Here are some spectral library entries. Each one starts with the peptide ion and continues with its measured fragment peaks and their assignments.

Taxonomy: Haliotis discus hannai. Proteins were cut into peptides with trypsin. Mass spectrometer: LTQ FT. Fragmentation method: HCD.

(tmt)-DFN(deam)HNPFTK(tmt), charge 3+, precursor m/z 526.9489
120.081 4 imm F
151.818 1
176.159 1
186.153 1
188.159 1
191.092 1
195.076 1
196.060 1
207.087 3
216.615 2
216.624 7
217.133 12 int PF-CO
230.170 20 tag ion
236.066 2
245.128 4 int PF
248.180 3
252.109 5 int HN
255.112 2
273.212 2
297.123 1
301.845 2
304.683 1
325.118 2
342.144 1
345.196 16 b1
346.176 1 int PFT
349.676 5
352.220 2 y4-H2O²⁺
358.681 13
361.225 2 y4²⁺
363.673 3 b4-H2O²⁺
372.678 17 b4²⁺
376.275 22 y1
401.219 4
402.254 1
407.188 3
415.702 2
420.695 3 b5-H2O²⁺
429.700 12 b5²⁺
433.296 2
459.312 3 y2-H2O
464.270 4 a2
476.319 2
477.322 43 y2
492.264 8 b2
509.291 7
535.307 6
566.327 1
589.281 1 b3-H2O
606.287 4
606.380 2 y3-H2O
607.291 100 b3
623.388 1
624.390 20 y3
703.434 2 y4-H2O
716.355 5 a4
720.438 3
721.443 33 y4
726.339 2 b4-H2O
744.349 9 b4
761.375 3
813.371 1
830.396 2 a5
858.393 4 b5
Posterior probability: 99%

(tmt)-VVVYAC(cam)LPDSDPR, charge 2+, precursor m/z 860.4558
120.081 2
133.043 1 imm C(cam)
136.076 3 imm Y
140.082 2
155.081 2
156.123 1
157.108 1 y1-H2O
158.092 3 y1-NH3
159.091 1
171.076 2
173.149 1
175.119 23 y1
176.159 2
183.149 1
186.152 2
188.159 3
212.139 1
213.123 1
226.118 2
229.166 1
230.170 35 tag ion
248.180 11
254.160 4 y2-H2O
255.145 8 y2-NH3
272.171 100 y2
286.103 2
287.191 1
301.243 10 a1
301.844 2
315.259 1
329.238 16 b1
343.254 2
365.238 1
376.275 6
395.137 1 int YAC(cam)
400.311 2 a2
415.145 3 int PDSD
428.306 17 b2
433.296 1
434.260 1
443.280 1
474.231 1 y4
499.380 2 a3
505.295 2
527.375 16 b3
556.365 1
562.316 4
662.443 2 a4
666.319 2
690.437 10 b4
761.474 8 b5
796.916 1
827.973 1
830.496 2
893.510 4 a6
916.471 1
921.505 8 b6
943.583 1
1034.588 3 b7
1448.729 2 b11
Posterior probability: 90%